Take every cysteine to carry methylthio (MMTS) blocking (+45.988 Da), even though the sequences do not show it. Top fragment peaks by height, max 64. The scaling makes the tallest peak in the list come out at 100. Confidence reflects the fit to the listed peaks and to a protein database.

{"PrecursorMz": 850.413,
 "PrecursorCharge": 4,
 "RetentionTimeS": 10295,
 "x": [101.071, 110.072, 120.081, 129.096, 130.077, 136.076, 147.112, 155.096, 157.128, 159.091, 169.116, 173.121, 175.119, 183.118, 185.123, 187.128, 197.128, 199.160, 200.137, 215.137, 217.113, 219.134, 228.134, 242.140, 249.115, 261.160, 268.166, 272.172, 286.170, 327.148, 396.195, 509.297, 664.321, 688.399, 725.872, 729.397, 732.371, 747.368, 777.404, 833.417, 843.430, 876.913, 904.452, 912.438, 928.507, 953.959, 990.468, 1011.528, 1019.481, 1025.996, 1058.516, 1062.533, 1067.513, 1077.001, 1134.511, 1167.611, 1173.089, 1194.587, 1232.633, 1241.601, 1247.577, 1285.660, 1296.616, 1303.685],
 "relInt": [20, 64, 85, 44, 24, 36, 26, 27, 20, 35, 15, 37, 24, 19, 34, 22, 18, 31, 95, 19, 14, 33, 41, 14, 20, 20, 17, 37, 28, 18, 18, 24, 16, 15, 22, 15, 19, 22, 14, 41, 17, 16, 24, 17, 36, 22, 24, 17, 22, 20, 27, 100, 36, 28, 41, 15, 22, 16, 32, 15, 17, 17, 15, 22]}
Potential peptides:
1. NLSQILSDREEIAHNMQATLDDATDNWGIK: 90%
Elemental formula: C143H228N42O52S
Theoretical neutral mass: 3397.6208 Da
Intensity explained: 31%
Bond coverage: 11 of 29
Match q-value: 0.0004
Source protein: Stomatin (STOM, E1BTV1)
Measured neutral mass: 3397.623 Da
Order not fixed by the main ion series: N1-L2, S3-E11, I12-Q17, D25-I29
Ions assigned: 147.112 (y1), 732.371 (y6), 833.417 (y7), 904.452 (y8), 1019.481 (y9), 1134.511 (y10), 1247.577 (y11), 228.134 (b2), 1285.660 (b11), 990.468 (b17(2+)), 1025.996 (b18(2+)), 1067.513 (b19-H2O(2+)), 200.137 (a2), 101.071 (Imm-Q), 110.072 (Imm-H), 159.091 (Imm-W)

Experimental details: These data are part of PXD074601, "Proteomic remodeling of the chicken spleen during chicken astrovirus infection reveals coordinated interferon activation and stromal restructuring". Origin (species): Gallus gallus. Recorded for this sample: strain: specific-pathogen-free White Leghorn; material: spleen; time: 4 days post-infection. The enzyme used for digestion was trypsin. Instrument | Q Exactive.